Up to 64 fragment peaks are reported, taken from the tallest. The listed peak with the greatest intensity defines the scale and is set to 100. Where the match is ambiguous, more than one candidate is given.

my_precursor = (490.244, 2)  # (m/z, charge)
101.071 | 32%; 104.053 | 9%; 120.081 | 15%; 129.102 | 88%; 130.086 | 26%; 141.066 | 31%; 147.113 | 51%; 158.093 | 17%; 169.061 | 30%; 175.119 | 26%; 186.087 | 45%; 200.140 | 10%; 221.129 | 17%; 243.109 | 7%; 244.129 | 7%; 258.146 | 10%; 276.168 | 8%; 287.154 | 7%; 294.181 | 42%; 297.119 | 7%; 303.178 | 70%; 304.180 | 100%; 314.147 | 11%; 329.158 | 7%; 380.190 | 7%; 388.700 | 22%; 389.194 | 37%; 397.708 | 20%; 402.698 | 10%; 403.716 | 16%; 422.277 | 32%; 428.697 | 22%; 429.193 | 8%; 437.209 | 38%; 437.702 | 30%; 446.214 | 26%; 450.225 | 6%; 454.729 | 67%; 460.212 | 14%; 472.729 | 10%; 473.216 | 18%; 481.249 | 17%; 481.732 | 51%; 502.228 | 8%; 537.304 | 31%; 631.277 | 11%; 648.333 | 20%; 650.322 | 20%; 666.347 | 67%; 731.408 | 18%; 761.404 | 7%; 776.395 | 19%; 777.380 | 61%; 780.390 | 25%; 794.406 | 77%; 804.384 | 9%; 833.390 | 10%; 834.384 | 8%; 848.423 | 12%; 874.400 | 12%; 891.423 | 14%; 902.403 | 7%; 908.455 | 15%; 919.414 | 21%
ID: ANQEDKFK
Match confidence: 90%
Lower-ranked matches: -
Modifications: none; Matched intensity: 59%; Organism: Cellulophaga lytica; Neutral mass: 978.473 Da
Annotated peaks: {"101.071": "imm Q", "120.081": "imm F", "129.102": "y(1)-H2O", "130.086": "y(1)-NH3", "147.113": "y(1)", "158.093": "a(2)", "169.061": "b(2)-NH3", "186.087": "b(2)", "243.109": "int NQ", "244.129": "int DK", "294.181": "y(2)", "297.119": "b(3)-NH3", "314.147": "b(3)", "388.700": "y(6)-H2O++", "389.194": "y(6)-NH3++", "397.708": "y(6)++", "422.277": "y(3)", "446.214": "y(7)-NH3++", "454.729": "y(7)++", "481.732": "p-NH3++", "537.304": "y(4)", "648.333": "y(5)-H2O", "666.347": "y(5)", "776.395": "y(6)-H2O", "777.380": "y(6)-NH3", "794.406": "y(6)", "891.423": "y(7)-NH3", "908.455": "y(7)"}

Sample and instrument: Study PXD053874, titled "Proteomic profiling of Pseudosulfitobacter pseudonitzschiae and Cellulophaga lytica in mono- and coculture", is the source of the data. Species listed for the study: Cellulophaga lytica and Pseudosulfitobacter pseudonitzschiae. Experimental condition: material: cells from agar colonies; medium: RMAR agar (1.2% agar). Peptides were produced with trypsin as the protease. Fragmentation by HCD; spectra measured on Orbitrap Exploris 480.